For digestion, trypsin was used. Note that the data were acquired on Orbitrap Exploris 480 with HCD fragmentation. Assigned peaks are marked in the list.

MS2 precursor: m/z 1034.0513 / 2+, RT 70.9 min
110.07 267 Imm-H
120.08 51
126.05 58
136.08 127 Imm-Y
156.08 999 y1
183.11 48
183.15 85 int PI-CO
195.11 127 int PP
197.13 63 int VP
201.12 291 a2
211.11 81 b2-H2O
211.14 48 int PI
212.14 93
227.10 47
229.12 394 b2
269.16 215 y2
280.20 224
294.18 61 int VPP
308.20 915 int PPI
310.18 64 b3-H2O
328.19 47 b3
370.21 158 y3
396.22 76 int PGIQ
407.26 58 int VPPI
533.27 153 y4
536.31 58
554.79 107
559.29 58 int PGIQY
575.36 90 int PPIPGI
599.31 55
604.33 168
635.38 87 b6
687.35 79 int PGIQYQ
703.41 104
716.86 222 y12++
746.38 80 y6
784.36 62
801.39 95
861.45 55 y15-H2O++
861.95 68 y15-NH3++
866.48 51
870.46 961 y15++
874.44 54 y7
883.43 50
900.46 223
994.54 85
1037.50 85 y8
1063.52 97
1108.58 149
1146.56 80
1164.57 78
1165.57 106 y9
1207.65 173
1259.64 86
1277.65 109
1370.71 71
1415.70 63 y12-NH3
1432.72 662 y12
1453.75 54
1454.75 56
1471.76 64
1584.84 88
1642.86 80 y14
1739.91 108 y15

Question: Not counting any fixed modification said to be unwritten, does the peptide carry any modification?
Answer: The answer is no.

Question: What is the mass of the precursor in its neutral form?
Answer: 2066.088 Da, obtained as 2 × (m/z − 1.00728).

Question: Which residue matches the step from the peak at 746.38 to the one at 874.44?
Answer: Between the peaks lies a gap of 128.06, matching glutamine (Q), for which the residue mass is 128.06.

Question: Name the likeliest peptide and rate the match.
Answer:
- EVVPPIPGIQYQNVYTLH | 0.99

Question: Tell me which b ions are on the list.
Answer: b2, b3 and b6.

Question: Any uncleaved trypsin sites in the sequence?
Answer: No site was missed.

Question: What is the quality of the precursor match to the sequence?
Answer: We calculate m/z 1034.0491, so the error is +2.1 ppm.

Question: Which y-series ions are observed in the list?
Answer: y1, y2, y3, y4, y6, y7, y8, y9, y12, y14 and y15.